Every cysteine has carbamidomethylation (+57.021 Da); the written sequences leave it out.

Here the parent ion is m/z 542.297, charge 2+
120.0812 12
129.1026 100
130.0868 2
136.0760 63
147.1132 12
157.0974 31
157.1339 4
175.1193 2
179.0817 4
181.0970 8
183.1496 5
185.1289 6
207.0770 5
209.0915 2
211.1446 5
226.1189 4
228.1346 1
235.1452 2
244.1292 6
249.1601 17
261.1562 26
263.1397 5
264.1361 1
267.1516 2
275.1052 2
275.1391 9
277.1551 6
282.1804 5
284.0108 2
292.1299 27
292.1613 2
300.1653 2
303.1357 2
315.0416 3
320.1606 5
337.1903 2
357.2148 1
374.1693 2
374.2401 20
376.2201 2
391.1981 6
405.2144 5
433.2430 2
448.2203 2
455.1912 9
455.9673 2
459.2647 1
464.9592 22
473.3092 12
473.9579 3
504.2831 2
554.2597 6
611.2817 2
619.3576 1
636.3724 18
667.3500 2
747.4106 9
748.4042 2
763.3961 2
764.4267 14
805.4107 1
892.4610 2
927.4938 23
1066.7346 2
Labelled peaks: {"y1 +K": 147.1132, "y2 +N": 261.1562, "y3 +I": 374.2401, "y4 +V": 473.3092, "y5 +Y": 636.3724, "y6 +Q": 764.4267, "y7 +Y": 927.4938, "b1 +(+43.01)-I": 157.0974, "b2 +Y": 320.1606, "b3 +Q": 448.2203, "b4 +Y": 611.2817, "y1-NH3": 130.0868, "y2-NH3": 244.1292, "y3-NH3": 357.2148, "y6-NH3": 747.4106, "a1": 129.1026, "int. IN": 228.1346, "int. YV-CO": 235.1452, "int. YV": 263.1397, "int. YQ-CO": 264.1361, "int. YQ": 292.1299, "int. QYV": 391.1981, "int. YQY": 455.1912, "int. QYVI": 504.2831, "int. YQYV": 554.2597, "Y immonium": 136.0760}
Shortlist:
* (+43.01)-IYQYVINK (confidence 99%)
Calculated mass: 1082.5760 Da
Cleavages seen: 7 of 7
From protein: CTP synthase 1 (CTPS1, P17812)
Organism: Homo sapiens
Observed mass: 1082.579 Da
Residues the ladder does not order: none

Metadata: Species sampled: Homo sapiens. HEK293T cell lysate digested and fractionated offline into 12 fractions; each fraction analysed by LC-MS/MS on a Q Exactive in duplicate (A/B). Conditions of this sample: strain: HEK293T; material: cells; method: Q Exactive, data-dependent MS/MS. Proteins were proteolysed with trypsin. The spectra were recorded with HCD fragmentation.